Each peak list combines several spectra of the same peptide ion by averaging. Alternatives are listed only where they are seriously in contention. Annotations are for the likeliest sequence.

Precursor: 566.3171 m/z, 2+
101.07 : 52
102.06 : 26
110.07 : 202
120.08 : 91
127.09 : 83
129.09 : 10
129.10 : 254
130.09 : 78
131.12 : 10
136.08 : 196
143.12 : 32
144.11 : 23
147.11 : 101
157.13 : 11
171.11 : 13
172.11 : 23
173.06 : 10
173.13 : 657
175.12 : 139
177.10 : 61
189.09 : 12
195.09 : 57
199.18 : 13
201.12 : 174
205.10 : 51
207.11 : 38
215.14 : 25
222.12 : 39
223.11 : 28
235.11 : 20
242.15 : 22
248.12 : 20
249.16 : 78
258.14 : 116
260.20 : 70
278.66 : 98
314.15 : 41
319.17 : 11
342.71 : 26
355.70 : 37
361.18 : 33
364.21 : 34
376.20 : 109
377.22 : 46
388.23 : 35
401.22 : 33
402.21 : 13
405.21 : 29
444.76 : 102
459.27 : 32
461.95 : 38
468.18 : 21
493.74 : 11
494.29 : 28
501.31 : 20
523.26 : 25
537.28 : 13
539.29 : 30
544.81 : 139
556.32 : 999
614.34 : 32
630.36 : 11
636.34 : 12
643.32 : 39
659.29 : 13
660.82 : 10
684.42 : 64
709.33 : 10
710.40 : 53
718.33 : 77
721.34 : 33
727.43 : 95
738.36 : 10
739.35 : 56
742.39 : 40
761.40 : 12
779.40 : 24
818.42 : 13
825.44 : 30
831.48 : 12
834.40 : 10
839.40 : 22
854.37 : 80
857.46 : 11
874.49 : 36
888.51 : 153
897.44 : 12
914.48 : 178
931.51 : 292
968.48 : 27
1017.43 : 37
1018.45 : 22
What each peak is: 175.12 y1 +R; 388.23 y4 +GGV; 459.27 y5 +A; 556.32 y6 +P; 278.66 y6 2+; 727.43 y7 +K(carb); 364.21 y7 2+; 874.49 y8 +F; 931.51 y9 +G; 201.12 b2 +TV; 258.14 b3 +G; 405.21 b4 +F; 401.22 b8 2+; 539.29 y6-NH3; 710.40 y7-NH3; 355.70 y7-NH3 2+; 857.46 y8-NH3; 914.48 y9-NH3; 173.13 a2; 377.22 a4; 177.10 int GF-CO; 205.10 int GF; 319.17 int FK(carb); 376.20 int GFK(carb); 120.08 imm. F
Suggested sequence: TVGFK(carb)PAGGVR
Est. probability: 0.98
Alternatives: none
Molecular formula: C50H82N16O14; Theoretical neutral mass: 1130.6196 Da; Protein match: Deoxyribose-phosphate aldolase (deoC, P0A6L0); Location: 197-207; Order taken from the database: T1-V2, G9-V10

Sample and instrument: Sample: Escherichia coli. Fragmentation = HCD.